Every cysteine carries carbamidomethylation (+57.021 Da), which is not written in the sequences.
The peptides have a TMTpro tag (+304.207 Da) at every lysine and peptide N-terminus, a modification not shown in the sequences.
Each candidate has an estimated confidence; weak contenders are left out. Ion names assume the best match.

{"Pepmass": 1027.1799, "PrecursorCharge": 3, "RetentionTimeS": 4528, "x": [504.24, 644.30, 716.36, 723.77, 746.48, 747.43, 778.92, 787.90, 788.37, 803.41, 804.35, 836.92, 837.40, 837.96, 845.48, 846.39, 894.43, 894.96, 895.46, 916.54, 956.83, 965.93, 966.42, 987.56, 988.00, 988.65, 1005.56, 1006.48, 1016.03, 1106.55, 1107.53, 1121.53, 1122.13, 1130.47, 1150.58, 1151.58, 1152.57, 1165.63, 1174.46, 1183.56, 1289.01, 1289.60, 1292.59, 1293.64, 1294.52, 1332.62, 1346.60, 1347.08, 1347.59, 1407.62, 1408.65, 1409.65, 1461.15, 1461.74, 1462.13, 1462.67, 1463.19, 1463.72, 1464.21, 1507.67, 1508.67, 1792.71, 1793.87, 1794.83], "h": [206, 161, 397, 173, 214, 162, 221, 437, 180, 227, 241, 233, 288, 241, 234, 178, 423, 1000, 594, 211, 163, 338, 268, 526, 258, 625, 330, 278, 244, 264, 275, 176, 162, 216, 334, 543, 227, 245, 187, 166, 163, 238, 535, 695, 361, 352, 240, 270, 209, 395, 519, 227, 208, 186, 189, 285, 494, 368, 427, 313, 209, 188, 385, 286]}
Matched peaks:
mz,ion
504.24,y4
716.36,y6
803.41,y7
1005.56,y9
1106.55,y10
1292.59,y11
1407.62,y12
1792.71,y16
965.93,y17²⁺
746.48,b4
845.48,b5
916.54,b6
1150.58,b8
787.90,b12²⁺
837.40,b13²⁺
894.96,b14²⁺
988.00,b15²⁺
1289.01,b21²⁺
1346.60,b22²⁺
644.30,b9²⁺ or y17³⁺
Proposed peptide: IAEQVAAYHGTQVDWTTTSPDDLTR - very high, 99%
Modifications: only the fixed ones | Chemical formula: C128[13C]7H208N34[15N]2O46 | Calculated mass: 3078.5219 Da | Precursor mass error: -1.3 ppm | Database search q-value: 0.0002 | Species: Streptomyces formicae

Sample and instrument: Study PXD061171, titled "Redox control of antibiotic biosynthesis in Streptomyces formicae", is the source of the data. Sample origin: Streptomyces formicae. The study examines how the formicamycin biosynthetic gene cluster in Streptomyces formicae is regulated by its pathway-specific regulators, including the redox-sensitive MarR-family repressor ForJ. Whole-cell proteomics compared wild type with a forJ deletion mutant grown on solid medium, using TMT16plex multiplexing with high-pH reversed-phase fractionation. Sample conditions: material: whole-cell biomass; medium: SFM agar; time: 5 days growth. Digest: trypsin. Instrument: Orbitrap Eclipse (fragmentation by CID). Fragments were measured at unit resolution, so match them within 0.5 m/z.